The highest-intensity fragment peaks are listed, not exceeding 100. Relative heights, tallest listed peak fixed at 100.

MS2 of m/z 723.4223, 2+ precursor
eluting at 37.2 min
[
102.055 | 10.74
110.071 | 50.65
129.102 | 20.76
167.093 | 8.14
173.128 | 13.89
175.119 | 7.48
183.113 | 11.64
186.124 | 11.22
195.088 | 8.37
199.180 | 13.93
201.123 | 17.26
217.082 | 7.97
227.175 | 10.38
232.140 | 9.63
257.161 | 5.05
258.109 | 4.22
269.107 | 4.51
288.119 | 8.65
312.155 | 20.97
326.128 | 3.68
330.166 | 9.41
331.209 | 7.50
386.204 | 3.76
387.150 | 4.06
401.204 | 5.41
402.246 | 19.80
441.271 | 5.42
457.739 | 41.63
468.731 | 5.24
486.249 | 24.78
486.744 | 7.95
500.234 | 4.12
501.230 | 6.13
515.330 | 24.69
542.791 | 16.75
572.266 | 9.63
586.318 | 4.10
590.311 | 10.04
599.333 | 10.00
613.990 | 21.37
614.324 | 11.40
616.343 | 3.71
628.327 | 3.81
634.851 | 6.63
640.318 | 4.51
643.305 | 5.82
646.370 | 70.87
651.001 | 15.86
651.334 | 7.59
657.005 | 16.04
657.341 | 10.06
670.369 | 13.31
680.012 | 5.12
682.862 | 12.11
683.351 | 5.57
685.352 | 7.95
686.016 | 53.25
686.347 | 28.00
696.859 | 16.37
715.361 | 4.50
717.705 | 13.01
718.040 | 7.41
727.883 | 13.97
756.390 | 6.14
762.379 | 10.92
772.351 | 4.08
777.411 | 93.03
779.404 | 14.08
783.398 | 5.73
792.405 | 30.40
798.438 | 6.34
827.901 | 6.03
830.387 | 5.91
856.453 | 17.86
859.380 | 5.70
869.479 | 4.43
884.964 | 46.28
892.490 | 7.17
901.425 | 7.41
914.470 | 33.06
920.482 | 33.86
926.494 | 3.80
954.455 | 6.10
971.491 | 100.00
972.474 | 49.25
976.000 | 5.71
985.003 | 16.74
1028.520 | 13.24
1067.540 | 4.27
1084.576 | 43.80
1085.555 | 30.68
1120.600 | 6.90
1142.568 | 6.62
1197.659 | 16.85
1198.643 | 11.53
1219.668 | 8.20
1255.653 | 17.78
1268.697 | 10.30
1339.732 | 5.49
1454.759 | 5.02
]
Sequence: LIVDLIYNGGIQK (high)
PTMs: none
Elemental formula: C67H112N16O19
Calculated mass: 1444.8290 Da
Precursor error: +0.7 ppm
Bonds covered: 6 of 12
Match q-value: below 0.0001
Protein match: Ketol-acid reductoisomerase (NADP(+)) (ilvC, B2URB8)
Position in protein: 232-244
Organism: Akkermansia muciniphila
Order taken from the database: N8-K13
Interpreted peaks: y1-H2O (129.10) | y7 (779.40) | a2 (199.18) | y7-NH3 (762.38) | b2 (227.18) | y11 (1219.67) | y8 (892.49) | y10 (1120.60) | b4 (441.27) | y2-H2O (257.16) | y6 (616.34)
Likely co-fragmented peptide: LSEAGKEDAALLGHMMLAVGR (3+, m/z 723.71): y1 (175.12) | b2 (201.12) | y2 (232.14) | b3 (330.17) | y3 (331.21) | b4 (401.20) | y4 (402.25) | y5 (515.33) | b6 (586.32) | y6 (646.37) | b7 (715.36) | y7 (777.41) | b8 (830.39) | b9 (901.43) | y8 (914.47) | y9 (971.49) | y10 (1084.58) | y11 (1197.66) | b13 (1255.65) | y12 (1268.70) | y13 (1339.73) | y14 (1454.76)

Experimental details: Sampled organism(s): Akkermansia muciniphila ATCC BAA-835. Conditions of this sample: strain: MucT (ATCC BAA-835); material: cells; medium: basal medium; treatment: vehicle control; time: 12 h. The peptides come from proteins digested with trypsin. Fragmentation was carried out by HCD, with Orbitrap Exploris 480 as the instrument.